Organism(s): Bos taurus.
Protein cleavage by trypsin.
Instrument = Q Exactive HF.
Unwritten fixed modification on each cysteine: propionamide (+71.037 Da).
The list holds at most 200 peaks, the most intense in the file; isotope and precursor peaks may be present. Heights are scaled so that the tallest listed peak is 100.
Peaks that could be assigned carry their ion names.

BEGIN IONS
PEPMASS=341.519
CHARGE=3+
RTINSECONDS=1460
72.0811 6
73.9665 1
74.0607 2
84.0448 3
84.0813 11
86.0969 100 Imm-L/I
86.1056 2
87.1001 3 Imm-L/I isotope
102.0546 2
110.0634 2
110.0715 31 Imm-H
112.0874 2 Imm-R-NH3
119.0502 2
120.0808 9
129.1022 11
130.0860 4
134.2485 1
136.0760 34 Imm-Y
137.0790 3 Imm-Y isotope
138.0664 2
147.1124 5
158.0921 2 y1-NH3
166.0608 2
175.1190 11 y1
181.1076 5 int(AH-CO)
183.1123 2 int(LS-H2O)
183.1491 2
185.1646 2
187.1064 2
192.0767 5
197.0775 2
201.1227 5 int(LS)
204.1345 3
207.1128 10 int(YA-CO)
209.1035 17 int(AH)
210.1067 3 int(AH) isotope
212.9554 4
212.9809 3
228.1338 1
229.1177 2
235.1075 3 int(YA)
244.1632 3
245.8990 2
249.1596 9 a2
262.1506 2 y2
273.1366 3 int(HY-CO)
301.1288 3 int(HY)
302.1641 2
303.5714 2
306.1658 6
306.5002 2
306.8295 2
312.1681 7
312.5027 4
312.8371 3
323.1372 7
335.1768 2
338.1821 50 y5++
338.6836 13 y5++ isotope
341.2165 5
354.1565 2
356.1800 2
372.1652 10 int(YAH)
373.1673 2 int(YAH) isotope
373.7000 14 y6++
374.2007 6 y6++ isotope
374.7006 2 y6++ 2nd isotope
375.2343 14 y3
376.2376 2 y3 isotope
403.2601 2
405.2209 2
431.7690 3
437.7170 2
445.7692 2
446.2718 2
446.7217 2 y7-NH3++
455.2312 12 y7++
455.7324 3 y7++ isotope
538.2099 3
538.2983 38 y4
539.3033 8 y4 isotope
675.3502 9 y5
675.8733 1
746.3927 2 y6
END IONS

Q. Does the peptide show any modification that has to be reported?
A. Modifications to report: none.

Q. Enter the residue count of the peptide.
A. Number of residues: 8.

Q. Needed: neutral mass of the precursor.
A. 1021.535 Da [(m/z − 1.00728) × 3].

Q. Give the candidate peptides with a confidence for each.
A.
1. LYAHYLSR (99%)